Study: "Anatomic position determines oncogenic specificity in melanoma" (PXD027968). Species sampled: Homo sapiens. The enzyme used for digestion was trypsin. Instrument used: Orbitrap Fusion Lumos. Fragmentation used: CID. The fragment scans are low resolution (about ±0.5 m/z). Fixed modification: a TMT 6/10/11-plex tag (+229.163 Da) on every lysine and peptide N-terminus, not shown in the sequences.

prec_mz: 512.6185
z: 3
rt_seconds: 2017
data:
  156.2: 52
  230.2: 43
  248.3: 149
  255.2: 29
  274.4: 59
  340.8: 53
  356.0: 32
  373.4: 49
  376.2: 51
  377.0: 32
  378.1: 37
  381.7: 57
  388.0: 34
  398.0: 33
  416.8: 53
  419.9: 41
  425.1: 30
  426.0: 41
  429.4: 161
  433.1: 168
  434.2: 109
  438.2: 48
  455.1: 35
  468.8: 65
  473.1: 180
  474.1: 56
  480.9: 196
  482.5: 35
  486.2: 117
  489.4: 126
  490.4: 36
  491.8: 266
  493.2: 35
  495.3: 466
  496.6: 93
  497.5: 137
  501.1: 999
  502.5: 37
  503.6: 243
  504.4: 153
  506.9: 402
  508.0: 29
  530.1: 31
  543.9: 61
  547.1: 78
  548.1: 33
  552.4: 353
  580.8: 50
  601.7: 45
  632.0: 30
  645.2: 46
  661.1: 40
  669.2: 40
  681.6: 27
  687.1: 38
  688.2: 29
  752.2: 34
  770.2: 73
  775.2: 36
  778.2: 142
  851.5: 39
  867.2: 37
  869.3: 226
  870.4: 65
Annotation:
| m/z | ion |
|---|---|
| 376.2 | y1 |
| 433.1 | y2 |
| 381.7 | y5²⁺ |
| 495.3 | b7²⁺ |
| 552.4 | b8²⁺ |
| 480.9 | y7-H2O²⁺ |
| 429.4 | b6-H2O²⁺ |
| 486.2 | b7-H2O²⁺ |
| 506.9 | parent-H2O³⁺ |
Peptide: LQSESTNNGK (99%)
PTMs: only the fixed ones | Bonds covered: 4 of 9 | Observed mass: 1534.834 Da | Stretches of unproven order: L1-S5, T6-N7